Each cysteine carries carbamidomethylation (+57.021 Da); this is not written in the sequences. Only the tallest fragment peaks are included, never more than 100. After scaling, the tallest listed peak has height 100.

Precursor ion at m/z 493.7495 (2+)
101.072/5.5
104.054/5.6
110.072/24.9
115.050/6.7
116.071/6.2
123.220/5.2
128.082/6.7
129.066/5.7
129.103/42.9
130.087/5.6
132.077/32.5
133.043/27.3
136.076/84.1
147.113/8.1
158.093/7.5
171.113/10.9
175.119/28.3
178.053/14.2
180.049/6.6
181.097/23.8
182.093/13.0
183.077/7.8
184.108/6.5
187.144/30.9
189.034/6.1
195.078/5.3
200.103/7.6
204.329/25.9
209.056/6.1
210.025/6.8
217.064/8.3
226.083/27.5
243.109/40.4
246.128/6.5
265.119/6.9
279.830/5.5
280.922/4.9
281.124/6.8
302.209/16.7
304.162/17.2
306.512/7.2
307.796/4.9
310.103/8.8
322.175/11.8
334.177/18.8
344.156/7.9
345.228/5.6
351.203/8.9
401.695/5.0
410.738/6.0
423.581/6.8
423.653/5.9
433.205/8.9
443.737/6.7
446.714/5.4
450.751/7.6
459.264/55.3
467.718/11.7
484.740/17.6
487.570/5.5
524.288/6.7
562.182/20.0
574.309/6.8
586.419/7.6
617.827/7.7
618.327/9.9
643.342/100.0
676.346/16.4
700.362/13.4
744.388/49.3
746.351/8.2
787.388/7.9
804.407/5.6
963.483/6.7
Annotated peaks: 101.072 -> Q immonium; 158.093 -> y(1)-NH3; 175.119 -> y(1); 226.083 -> b(2)-NH3; 243.109 -> b(2); 304.162 -> y(2); 322.175 -> y(5)++; 344.156 -> b(3); 433.205 -> y(3); 484.740 -> precursor-H2O++; 643.342 -> y(5); 744.388 -> y(6)
Likeliest peptide: NQTPIEER [99%]
Mods: none
Theoretical neutral mass: 985.4829 Da
Mass error: +1.6 ppm
Share of listed intensity explained: 29%
Cleavages seen: 5 of 7
From protein: Zinc finger protein 1 homolog (ZFP1, Q6P2D0)

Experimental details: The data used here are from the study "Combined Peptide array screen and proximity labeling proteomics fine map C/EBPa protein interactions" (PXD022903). The sample analysed here came from Homo sapiens. The sample: strain: NB4; material: cells; extract: neutravidin pulldown of biotinylated proteins; method: BioID, label-free DDA, Q Exactive HF-X. The digesting enzyme was trypsin. Fragmentation: HCD.